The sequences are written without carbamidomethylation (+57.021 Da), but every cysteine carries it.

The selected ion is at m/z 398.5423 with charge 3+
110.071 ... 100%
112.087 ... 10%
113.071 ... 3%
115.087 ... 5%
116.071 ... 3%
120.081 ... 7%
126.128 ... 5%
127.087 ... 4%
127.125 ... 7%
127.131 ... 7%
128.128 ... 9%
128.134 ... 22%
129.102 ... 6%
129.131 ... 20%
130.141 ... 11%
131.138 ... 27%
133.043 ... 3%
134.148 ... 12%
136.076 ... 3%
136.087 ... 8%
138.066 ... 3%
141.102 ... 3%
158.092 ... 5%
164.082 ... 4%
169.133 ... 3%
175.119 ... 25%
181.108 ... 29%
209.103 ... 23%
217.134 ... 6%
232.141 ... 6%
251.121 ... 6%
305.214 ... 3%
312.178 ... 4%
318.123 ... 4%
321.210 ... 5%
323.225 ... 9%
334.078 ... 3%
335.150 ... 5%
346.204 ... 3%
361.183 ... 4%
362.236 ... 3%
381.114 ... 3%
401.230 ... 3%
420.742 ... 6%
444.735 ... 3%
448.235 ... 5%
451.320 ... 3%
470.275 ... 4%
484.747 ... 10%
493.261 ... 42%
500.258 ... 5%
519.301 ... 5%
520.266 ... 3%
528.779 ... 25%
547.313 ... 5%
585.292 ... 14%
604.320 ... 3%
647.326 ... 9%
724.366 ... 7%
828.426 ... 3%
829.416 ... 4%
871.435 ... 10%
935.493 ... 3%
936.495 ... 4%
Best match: HAPFRHICR
Confidence in the match: 0.99
Theoretical neutral mass: 1192.6036 Da
Precursor error: +1.2 ppm
Cleavages seen: 7 of 8
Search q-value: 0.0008
Neutral mass: 1192.605 Da
Order not fixed by the main ion series: F4-R5
Peak annotations:
| m/z | ion |
|---|---|
| 110.071 | immonium H |
| 112.087 | immonium R-NH3 |
| 120.081 | immonium F |
| 133.043 | immonium C(cam) |
| 158.092 | y1-NH3+ |
| 175.119 | y1+ |
| 181.108 | a2+ |
| 209.103 | b2+ |
| 318.123 | y2-NH3+ |
| 335.150 | y2+ |
| 401.230 | internal-PFR |
| 444.735 | y6++ |
| 448.235 | y3+ |
| 484.747 | y7-NH3++ |
| 493.261 | y7++ |
| 520.266 | y8-NH3++ |
| 528.779 | y8++ |
| 585.292 | y4+ |
| 724.366 | y5-NH3+ |
| 871.435 | y6-NH3+ |

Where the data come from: Species in the dataset: Acyrthosiphon pisum and Mus musculus. Sample conditions: material: tissue membrane protein fraction (pooled TMT mix of six tissues); tmt channels: kidney, heart, brain, liver, brown adipose tissue, white adipose tissue (2 replicates each), tissue mixture; extract: SDC-ACE enriched de-palmitoylated peptides; method: TMTpro labelling, high pH RP fractionation, Orbitrap Exploris 480, HCD; fraction: high pH fraction 03. The enzyme used for digestion was trypsin. Fragmentation method: HCD.